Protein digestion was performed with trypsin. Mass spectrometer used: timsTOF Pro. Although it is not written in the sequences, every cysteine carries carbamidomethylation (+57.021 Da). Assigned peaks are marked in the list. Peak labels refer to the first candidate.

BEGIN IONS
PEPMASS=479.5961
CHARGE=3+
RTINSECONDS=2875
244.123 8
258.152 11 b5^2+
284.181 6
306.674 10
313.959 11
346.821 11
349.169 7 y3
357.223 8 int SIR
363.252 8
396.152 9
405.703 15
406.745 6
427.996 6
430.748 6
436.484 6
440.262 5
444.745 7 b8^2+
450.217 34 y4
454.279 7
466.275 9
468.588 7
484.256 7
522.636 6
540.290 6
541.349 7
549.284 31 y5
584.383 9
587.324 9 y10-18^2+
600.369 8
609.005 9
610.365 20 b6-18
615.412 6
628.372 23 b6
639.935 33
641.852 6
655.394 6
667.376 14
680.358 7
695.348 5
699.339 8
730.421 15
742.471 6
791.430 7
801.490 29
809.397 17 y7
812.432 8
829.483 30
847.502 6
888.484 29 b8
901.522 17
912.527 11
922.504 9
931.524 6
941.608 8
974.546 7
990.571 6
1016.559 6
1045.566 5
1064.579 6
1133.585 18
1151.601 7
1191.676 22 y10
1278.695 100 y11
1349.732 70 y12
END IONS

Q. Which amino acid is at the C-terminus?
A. K, that is, lysine.

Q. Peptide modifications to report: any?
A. No, nothing to report.

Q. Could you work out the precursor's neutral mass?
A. 1435.766 Da, from (m/z − 1.00728) × 3.

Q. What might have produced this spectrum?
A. SASIRIPYVTSDK (confidence 99%)

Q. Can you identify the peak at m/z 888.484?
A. The m/z 888.484 peak is b8, meaning the first 8 residues (SASIRIPY), charge 1+.

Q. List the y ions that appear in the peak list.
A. y3, y4, y5, y7, y10, y11 and y12.

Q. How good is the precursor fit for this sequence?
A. That is an error of -0.4 ppm, since the calculated m/z is 479.5963.

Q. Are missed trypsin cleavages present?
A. 1 missed: after R5.